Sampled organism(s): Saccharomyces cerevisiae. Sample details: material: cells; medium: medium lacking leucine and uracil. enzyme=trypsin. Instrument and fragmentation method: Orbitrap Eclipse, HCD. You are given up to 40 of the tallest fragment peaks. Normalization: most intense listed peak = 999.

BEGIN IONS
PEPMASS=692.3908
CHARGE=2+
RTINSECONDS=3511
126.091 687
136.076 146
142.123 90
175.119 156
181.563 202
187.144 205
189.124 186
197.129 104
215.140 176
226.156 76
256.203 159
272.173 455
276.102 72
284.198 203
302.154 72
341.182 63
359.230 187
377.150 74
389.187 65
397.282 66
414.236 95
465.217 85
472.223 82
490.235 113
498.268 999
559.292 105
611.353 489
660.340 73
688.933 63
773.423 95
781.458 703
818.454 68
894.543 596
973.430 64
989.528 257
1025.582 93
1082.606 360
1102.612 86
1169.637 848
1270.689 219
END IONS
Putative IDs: {"ITSGMLK(ac)IPEPR": "secure"}
Modified residues: acetylation on K7 | Mass error: +5.7 ppm | Backbone bonds with an ion: 10 of 11 | From protein: Nucleolar protein NET1 (NET1, P47035) | Residues: 360-371 | Neutral mass: 1382.767 Da | Order not shown by the fragments: P9-E10
Fragment annotation: y1 +R 175.119, y2 +P 272.173, y4 +PE 498.268, y5 +I 611.353, y6 +K(ac) 781.458, y7 +L 894.543, y8 +M 1025.582, y9 +G 1082.606, y10 +S 1169.637, y11 +T 1270.689, b2 +IT 215.140, b5 +SGM 490.235, b7 +LK(ac) 773.423, b2-H2O 197.129, b4-H2O 341.182, b5-H2O 472.223, a2 187.144, int LK(ac)-CO 256.203, int SGM 276.102, int LK(ac) 284.198, int GML 302.154, int TSGM 377.150, int SGML 389.187, int LK(ac)I 397.282, Imm-K(ac)-NH3 126.091